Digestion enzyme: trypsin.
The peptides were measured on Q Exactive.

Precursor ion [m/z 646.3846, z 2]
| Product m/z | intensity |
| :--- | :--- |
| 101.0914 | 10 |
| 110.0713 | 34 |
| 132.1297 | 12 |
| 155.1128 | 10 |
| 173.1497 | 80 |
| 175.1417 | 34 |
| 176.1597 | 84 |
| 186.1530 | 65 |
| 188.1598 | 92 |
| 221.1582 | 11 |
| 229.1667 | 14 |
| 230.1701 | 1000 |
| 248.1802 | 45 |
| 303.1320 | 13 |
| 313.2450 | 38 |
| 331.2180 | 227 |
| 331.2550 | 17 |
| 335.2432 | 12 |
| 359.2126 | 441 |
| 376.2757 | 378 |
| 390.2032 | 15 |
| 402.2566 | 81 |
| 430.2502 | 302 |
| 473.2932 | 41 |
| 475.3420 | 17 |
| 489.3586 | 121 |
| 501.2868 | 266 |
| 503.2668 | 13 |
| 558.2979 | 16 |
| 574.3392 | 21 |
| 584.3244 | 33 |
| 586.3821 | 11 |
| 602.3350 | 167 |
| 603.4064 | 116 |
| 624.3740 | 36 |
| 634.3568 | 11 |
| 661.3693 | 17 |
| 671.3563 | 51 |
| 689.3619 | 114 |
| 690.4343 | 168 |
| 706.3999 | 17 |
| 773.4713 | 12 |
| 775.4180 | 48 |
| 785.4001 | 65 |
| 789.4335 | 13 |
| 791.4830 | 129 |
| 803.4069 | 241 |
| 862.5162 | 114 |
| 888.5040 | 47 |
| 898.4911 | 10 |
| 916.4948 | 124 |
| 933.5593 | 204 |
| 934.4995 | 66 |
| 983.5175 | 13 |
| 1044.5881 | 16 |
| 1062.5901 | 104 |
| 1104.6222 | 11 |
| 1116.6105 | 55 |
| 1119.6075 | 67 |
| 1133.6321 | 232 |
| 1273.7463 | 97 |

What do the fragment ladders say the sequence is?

Precursor record: m/z 646.3846 | charge 2+ | neutral mass 1290.755 Da.

Beginning at water plus a proton (19.018), read the y ions from the C-terminus:
y1 376.2757: +357.2579 = K(+229.16)
y2 489.3586: +113.0829 = L/I
y3 603.4064: +114.0478 = N
y4 690.4343: +87.0279 = S
y5 791.4830: +101.0487 = T
y6 862.5162: +71.0332 = A
y7 933.5593: +71.0431 = A
Difference between MH+ and the last y ion: 358.20 = E with the terminal +229.16

Beginning at a proton (1.007), read the b ions from the N-terminus:
b1 359.2126: +358.2053 = E with the terminal +229.16
b2 430.2502: +71.0376 = A
b3 501.2868: +71.0366 = A
b4 602.3350: +101.0482 = T
b5 689.3619: +87.0269 = S
b6 803.4069: +114.0450 = N
b7 916.4948: +113.0879 = L/I
Remaining mass between the last b ion and MH+ - H2O: 357.26 = K(+229.16)

Match: [TMT6plex]-EAATSNLK[TMT6plex], calculated mass 1290.755 Da. The masses do not tell L from I, so that choice is not read from the ladders.

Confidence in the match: secure, 99%
Annotation: 230.1701 intact tag, 303.1320 int. TSN, 331.2180 a1, 359.2126 b1, 376.2757 y1, 402.2566 a2, 430.2502 b2, 473.2932 a3, 489.3586 y2, 501.2868 b3, 574.3392 a4, 584.3244 b4-H2O, 586.3821 y3-NH3, 602.3350 b4, 603.4064 y3, 661.3693 a5, 671.3563 b5-H2O, 689.3619 b5, 690.4343 y4, 773.4713 y5-H2O, 775.4180 a6, 785.4001 b6-H2O, 791.4830 y5, 803.4069 b6, 862.5162 y6, 888.5040 a7, 898.4911 b7-H2O, 916.4948 b7, 933.5593 y7